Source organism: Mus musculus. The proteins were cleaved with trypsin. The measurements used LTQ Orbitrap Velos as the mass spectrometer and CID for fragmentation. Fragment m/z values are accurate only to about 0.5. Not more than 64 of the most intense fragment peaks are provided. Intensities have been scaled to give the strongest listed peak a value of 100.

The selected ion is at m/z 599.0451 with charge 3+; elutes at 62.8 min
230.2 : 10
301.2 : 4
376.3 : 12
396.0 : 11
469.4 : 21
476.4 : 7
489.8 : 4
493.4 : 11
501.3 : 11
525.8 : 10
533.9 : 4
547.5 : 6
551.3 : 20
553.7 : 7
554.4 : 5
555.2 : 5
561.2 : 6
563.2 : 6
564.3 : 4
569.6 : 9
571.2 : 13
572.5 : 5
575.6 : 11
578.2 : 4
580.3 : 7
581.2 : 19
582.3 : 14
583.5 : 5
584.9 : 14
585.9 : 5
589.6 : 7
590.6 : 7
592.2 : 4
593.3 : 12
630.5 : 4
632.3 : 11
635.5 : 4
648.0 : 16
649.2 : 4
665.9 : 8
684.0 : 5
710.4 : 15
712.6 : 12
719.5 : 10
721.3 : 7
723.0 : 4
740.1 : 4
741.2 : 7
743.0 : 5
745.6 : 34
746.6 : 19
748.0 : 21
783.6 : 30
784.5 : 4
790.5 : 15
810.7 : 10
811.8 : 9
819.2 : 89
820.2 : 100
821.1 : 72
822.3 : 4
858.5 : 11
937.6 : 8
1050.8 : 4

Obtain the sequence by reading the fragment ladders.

The 3+ precursor at m/z 599.0451 corresponds to a neutral mass of 1794.113 Da.

y ladder from the C-terminus, baseline water + proton = 19.018:
y1 376.3: +357.3 = K(+229.16)
y3 790.5: +414.2 = tentatively C(+125.05) + W, or G + K(+229.16), order unknown
y4 937.6: +147.1 = F
y5 1050.8: +113.2 = L/I
From the last y ion up to MH+: 744.3 = an unassigned stretch

b series, N-terminal residue first, counted from a proton (1.007):
b1 301.2: +300.2 = A with the terminal +229.16
b3 501.3: +200.1 = tentatively A + E, or L/I + S, or T + V, order unknown
b4 632.3: +131.0 = M
b6 858.5: +226.2 = tentatively E + P, or L/I + L/I, order unknown

Given the precursor mass, the b ion at 632.3 and the y ion at 1050.8 break bonds that are 113.0 apart: L/I

Partial sequence: [TMT6plex]-A[gap 200.1]MLLF[gap 414.2]K[TMT6plex]. Each L may be isoleucine.

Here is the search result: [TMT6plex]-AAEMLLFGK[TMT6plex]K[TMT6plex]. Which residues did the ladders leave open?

The gap of 200.1 is AE, calculated 200.080.
The gap of 414.2 is GK[TMT6plex], calculated 414.279.
Its calculated mass is 1794.105 Da, and the precursor gives 1794.113.

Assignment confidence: 99%
Assignments: 748.0 [y9++] | 469.4 [y4++ or y8-H2O+++] | 648.0 [y7++] | 790.5 [y3] | 710.4 [b9++] | 712.6 [y8++] | 593.3 [precursor-H2O+++] | 376.3 [y1] | 858.5 [b6] | 396.0 [y3++] | 632.3 [b4] | 501.3 [b3] | 525.8 [y5++] | 937.6 [y4] | 301.2 [b1] | 1050.8 [y5]